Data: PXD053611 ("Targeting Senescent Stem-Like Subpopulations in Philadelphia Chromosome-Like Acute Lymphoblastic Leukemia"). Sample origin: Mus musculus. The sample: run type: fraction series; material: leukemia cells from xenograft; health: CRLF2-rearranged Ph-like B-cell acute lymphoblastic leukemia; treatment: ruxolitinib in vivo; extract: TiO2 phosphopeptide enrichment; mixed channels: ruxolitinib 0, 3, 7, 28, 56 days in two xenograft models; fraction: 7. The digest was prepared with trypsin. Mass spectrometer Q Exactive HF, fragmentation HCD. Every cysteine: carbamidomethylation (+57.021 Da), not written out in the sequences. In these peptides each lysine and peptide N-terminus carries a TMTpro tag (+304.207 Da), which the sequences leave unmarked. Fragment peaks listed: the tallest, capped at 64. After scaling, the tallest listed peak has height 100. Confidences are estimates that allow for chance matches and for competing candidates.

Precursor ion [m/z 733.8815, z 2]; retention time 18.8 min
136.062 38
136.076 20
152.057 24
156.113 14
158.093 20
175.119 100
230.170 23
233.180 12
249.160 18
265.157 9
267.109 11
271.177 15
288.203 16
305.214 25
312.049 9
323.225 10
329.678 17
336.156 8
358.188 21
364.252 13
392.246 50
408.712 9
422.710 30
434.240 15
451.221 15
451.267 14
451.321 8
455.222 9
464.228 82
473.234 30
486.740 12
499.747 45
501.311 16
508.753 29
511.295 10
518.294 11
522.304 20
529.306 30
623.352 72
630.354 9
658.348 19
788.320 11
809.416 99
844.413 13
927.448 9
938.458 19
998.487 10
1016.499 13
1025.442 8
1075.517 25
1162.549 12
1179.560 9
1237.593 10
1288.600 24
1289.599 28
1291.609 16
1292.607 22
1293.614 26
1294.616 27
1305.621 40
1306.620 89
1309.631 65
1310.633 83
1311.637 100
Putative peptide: SHEGETAYIR
Probability correct: 0.99
Competing matches: none in contention
Elemental formula: C57[13C]7H100N16[15N]2O21
Theoretical neutral mass: 1465.7486 Da
Mass error: -0.1 ppm
Matched intensity: 52%
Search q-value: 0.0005
Precursor neutral mass: 1465.748 Da
Order taken from the database: G4-E5
Explained peaks:
136.08: Imm-Y
158.09: y1-NH3
175.12: y1
267.11: int. HE
271.18: y2-NH3
288.20: y2
305.21: tag ion
336.16: int. TAY
364.25: a1
392.25: b1
422.71: b5++
434.24: y3-NH3
451.27: y3
464.23: b6-H2O++
473.23: b6++
499.75: b7-H2O++
501.31: a2
508.75: b7++
511.30: b2-H2O
522.30: y4
529.31: b2
623.35: y5
630.35: a3
658.35: b3
809.42: y7
844.41: b5
927.45: b6-H2O
938.46: y8
998.49: b7-H2O
1016.50: b7
1075.52: y9
1179.56: b8